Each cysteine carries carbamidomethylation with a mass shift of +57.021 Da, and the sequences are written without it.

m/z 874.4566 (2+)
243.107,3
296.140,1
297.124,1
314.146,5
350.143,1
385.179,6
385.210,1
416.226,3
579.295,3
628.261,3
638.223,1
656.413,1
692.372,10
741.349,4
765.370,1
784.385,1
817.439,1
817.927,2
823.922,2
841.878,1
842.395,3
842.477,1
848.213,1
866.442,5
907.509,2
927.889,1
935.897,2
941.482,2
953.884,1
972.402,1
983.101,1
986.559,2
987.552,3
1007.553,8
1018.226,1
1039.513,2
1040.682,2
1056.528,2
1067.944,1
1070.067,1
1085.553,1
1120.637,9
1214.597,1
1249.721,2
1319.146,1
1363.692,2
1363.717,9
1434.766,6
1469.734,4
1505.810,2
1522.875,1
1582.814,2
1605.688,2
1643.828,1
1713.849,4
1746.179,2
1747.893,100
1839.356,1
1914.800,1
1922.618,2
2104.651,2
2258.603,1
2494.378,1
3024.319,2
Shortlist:
  NQAADQITK(hib)LYHLF (prob. 0.90)
Modifications: hydroxyisobutyrylation on K9
Molecular formula: C80H122N20O24
Calculated mass: 1746.8941 Da
Error: +2.6 ppm
Matched intensity: 72%
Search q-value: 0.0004
Protein: Succinate--CoA ligase [GDP-forming] subunit beta, mitochondrial (Suclg2, Q9Z2I8)
Organism: Mus musculus
Observed mass: 1746.899 Da
Order not shown by the fragments: D5-Q6
Matched peaks: y3 (416.226), y4 (579.295), y5 (692.372), y7 (1007.553), y8 (1120.637), y10 (1363.717), y11 (1434.766), y12 (1505.810), y13^2 (817.439), b2 (243.107), b3 (314.146), b4 (385.179), b6 (628.261), b7 (741.349), b8 (842.395), b9 (1056.528), b12 (1469.734), b13 (1582.814), b9-NH3 (1039.513), prec (1747.893)

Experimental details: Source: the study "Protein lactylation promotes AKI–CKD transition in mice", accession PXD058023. Organism of origin: Mus musculus. The sample: material: kidney. Protease: trypsin. Acquired on timsTOF Pro. Fragment m/z values are singly charged equivalents where a charge could be assigned, and as recorded otherwise.